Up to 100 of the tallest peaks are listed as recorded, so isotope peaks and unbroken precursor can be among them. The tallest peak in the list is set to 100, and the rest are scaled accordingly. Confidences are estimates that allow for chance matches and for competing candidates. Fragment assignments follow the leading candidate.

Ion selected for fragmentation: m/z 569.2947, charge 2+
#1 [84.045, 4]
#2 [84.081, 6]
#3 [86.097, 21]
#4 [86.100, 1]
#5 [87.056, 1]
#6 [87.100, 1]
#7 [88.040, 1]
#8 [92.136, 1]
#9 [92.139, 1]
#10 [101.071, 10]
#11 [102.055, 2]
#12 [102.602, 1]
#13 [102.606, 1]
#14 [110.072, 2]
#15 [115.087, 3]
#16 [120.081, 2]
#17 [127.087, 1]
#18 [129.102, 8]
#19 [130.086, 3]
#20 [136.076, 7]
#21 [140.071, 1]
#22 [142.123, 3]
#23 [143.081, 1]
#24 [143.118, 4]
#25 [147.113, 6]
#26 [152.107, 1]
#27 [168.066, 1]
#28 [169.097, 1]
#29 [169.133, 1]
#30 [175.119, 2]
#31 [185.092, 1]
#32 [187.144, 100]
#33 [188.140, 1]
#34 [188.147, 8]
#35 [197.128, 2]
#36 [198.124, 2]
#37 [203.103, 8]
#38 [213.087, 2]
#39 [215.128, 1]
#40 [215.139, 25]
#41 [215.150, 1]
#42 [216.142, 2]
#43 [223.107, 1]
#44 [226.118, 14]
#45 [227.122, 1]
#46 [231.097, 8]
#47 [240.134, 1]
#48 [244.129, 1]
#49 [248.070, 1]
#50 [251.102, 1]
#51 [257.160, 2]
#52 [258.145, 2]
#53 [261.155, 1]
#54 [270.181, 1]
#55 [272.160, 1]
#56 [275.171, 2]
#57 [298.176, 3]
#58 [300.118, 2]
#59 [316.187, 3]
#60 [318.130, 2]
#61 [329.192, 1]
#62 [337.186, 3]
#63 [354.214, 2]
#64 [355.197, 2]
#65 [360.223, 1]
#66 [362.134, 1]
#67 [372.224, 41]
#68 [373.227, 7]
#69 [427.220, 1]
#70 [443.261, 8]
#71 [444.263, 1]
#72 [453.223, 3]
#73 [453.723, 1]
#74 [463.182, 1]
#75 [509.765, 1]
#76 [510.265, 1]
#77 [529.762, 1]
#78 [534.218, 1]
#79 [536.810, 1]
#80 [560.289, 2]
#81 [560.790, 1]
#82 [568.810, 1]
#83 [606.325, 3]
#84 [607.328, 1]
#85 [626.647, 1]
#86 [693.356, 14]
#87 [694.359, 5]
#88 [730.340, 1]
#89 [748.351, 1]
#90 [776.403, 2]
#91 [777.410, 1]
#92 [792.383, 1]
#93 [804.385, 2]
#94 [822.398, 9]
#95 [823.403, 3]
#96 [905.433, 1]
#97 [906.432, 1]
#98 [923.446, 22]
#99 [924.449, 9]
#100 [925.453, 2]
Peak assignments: 147.11 y(1) +K, 275.17 y(2) +Q, 372.22 y(3) +P, 443.26 y(4) +A, 606.33 y(5) +Y, 693.36 y(6) +S, 822.40 y(7) +E, 923.45 y(8) +T, 215.14 b(2) +TL, 316.19 b(3) +T, 129.10 y(1)-18, 130.09 y(1)-17, 257.16 y(2)-18, 258.15 y(2)-17, 354.21 y(3)-18, 355.20 y(3)-17, 804.39 y(7)-18, 905.43 y(8)-18, 453.22 y(8)-18^2, 509.77 y(9)-18^2, 197.13 b(2)-18, 298.18 b(3)-18, 427.22 b(4)-18, 748.35 b(7)-18, 187.14 a(2), 560.29 precursor-18^2, 169.10 int AP, 198.12 int PQ-28, 203.10 int TE-28, 213.09 int TE-18, 223.11 int SY-28, 226.12 int PQ, 231.10 int TE, 251.10 int SY, 300.12 int TES-18, 318.13 int TES, 84.05 imm(E-18), 84.08 imm(K-17), 86.10 imm(L/I), 101.07 imm(Q), 102.06 imm(E), 136.08 imm(Y), 87.10 imm(L/I) 13C, 188.15 a(2) 13C, 216.14 b(2) 13C, 227.12 int PQ 13C, 373.23 y(3) 13C, 444.26 y(4) 13C, 453.72 y(8)-18^2 13C, 510.27 y(9)-18^2 13C, 560.79 precursor-18^2 13C, 607.33 y(5) 13C, 694.36 y(6) 13C, 823.40 y(7) 13C, 906.43 y(8)-18 13C, 924.45 y(8) 13C, 925.45 y(8) 13C2
Match: TLTESYAPQK
Match probability: 0.99
Mods: none; Chemical formula: C50H80N12O18; Matched intensity: 89%; Backbone bonds with an ion: 8 of 9; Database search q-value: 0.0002; Organism: Roseburia intestinalis; Observed mass: 1136.575 Da

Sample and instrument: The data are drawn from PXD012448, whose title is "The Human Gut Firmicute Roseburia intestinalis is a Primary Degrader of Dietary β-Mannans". Taxonomy: Roseburia intestinalis L1-82. The study asks how the gut Firmicute Roseburia intestinalis degrades dietary β-mannans. Cultures grown on YCFA with glucose or acetylated galactoglucomannan (AcGGM) as sole carbon source were compared by label-free proteomics of gel-fractionated proteins. The sample: strain: L1-82; genome: PRJNA30005; medium: YCFA with 0.5% acetylated galactoglucomannan; time: mid-exponential phase. Protein digestion was performed with trypsin. Measured on Q Exactive (HCD).